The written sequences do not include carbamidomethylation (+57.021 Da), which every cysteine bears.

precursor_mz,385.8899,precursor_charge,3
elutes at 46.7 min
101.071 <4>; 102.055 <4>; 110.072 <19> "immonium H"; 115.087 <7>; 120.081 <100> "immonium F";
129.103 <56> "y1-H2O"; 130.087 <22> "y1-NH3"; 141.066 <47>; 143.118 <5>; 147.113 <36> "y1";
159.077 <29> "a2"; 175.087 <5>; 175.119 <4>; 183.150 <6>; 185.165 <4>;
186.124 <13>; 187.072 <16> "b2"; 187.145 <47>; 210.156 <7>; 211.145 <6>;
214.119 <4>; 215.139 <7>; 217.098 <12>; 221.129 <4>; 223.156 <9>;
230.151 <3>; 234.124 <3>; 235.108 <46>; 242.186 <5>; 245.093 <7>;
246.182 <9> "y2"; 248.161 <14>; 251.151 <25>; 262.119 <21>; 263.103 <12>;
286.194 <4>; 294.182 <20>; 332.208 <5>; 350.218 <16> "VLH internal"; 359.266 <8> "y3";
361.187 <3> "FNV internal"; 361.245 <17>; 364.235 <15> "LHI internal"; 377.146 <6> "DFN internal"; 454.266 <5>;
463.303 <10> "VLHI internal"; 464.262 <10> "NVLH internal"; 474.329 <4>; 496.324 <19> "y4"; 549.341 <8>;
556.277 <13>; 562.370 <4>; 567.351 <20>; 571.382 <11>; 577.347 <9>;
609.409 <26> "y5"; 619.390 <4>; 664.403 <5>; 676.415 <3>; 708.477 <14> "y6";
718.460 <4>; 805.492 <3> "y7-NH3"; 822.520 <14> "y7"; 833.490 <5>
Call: ADFNVLHIVK, 0.99
Modifications: none
Chemical formula: C54H86N14O14
Calculated monoisotopic mass: 1154.6448 Da
Mass error: +2.7 ppm
Cleavages seen: 8 of 9
Measured neutral mass: 1154.648 Da

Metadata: Sample species: Actinia fragacea. The sample: extract: SDT buffer protein extract, trypsin digest. The protease used was trypsin. The spectra come from Q Exactive HF, and fragmentation was by HCD.